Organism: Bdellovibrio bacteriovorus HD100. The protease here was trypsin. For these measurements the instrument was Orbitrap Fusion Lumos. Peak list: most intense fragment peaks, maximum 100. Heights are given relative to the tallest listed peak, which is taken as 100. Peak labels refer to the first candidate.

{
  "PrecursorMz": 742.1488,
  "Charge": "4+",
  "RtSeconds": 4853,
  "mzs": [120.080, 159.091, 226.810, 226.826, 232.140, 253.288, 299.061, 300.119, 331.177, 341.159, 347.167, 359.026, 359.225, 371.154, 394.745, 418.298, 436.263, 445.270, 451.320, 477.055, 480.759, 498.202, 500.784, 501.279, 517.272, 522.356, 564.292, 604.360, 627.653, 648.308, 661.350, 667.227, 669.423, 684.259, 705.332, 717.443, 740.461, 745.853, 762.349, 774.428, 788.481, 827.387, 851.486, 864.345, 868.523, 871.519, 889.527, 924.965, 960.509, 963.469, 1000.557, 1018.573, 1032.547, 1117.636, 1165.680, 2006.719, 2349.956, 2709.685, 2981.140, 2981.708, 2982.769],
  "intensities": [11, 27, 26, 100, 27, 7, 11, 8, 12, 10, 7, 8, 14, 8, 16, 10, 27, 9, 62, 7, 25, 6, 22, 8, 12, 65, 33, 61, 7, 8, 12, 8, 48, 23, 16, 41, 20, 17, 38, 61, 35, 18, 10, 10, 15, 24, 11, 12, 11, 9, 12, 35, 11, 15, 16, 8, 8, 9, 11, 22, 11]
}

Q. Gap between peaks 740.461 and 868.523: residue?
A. The gap equals 128.062 and corresponds to glutamine (Q), which has a residue mass of 128.059.

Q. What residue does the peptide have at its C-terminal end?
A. Lysine, symbol K.

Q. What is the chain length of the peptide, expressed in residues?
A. The peptide has 22 residues.

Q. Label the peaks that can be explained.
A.
451.320,y1 +K[TMTpro]
522.356,y2 +A
669.423,y3 +F
740.461,y4 +A
868.523,y5 +Q
1165.680,y8 +PTV
924.965,y14²⁺
418.298,b1 +[TMTpro]-I
604.360,b3 +AD
717.443,b4 +L
788.481,b5 +A
889.527,b6 +T
1018.573,b7 +E
1117.636,b8 +V
851.486,y5-NH3
871.519,b6-H2O
1000.557,b7-H2O
347.167,internal QAF
684.259,internal PNNEND
120.080,imm F

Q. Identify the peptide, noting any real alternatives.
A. [TMTpro]-IADLATEVPNNENDPTVQAFAK[TMTpro] (99%)

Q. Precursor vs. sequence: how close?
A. The error is -1.0 ppm relative to the theoretical m/z of 742.1495.